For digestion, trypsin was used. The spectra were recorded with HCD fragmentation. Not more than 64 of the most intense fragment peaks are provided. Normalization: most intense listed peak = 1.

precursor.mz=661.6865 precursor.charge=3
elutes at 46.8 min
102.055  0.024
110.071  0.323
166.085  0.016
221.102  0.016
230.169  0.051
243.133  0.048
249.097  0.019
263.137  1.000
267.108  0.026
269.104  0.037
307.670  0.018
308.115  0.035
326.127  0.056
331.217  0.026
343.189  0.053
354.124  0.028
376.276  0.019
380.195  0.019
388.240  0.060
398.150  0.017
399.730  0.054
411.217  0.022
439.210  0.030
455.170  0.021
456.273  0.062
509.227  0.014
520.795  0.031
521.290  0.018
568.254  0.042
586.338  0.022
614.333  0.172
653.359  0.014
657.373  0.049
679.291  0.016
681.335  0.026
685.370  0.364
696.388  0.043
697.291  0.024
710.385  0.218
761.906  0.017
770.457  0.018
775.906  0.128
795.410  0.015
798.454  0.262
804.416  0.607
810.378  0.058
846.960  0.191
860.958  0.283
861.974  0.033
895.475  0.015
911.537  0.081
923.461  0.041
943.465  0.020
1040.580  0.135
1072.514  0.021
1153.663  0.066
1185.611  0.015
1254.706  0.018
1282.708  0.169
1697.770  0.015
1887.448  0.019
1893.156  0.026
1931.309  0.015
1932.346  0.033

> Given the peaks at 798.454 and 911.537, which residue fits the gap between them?
Gap: 113.083 | Match: leucine or isoleucine (L/I) | Residue mass: 113.084

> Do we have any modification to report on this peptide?
Yes, it has a TMT 6/10/11-plex tag on the N-terminus.

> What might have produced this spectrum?
[TMT6plex]-TGPEAILELEHMGLPF
Confidence: high

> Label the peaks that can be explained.
102.055  imm. E
110.071  imm. H
166.085  y1
230.169  cleaved tag
243.133  internal-LE
249.097  internal-EH-H2O
263.137  y2
267.108  internal-EH
269.104  internal-HM
326.127  internal-HMG
331.217  b1
388.240  b2
398.150  internal-EHM
439.210  internal-HMGL
455.170  internal-EHMG
586.338  a4
614.333  b4
657.373  a5
685.370  b5
710.385  b11^2+
770.457  a6
775.906  b12^2+
795.410  b13-H2O^2+
798.454  b6
804.416  b13^2+
860.958  b14^2+
911.537  b7
943.465  y8
1040.580  b8
1072.514  y9
1153.663  b9
1254.706  a10
1282.708  b10

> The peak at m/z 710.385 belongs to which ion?
m/z 710.385 is labelled b11^2+, which refers to the first 11 residues (TGPEAILELEH), charge 2+.

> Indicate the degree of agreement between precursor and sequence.
Error in ppm: -0.5 (calculated m/z 661.6868).

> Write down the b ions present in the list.
b1, b2, b4, b5, b6, b7, b8, b9, b10, b11, b12, b13 and b14.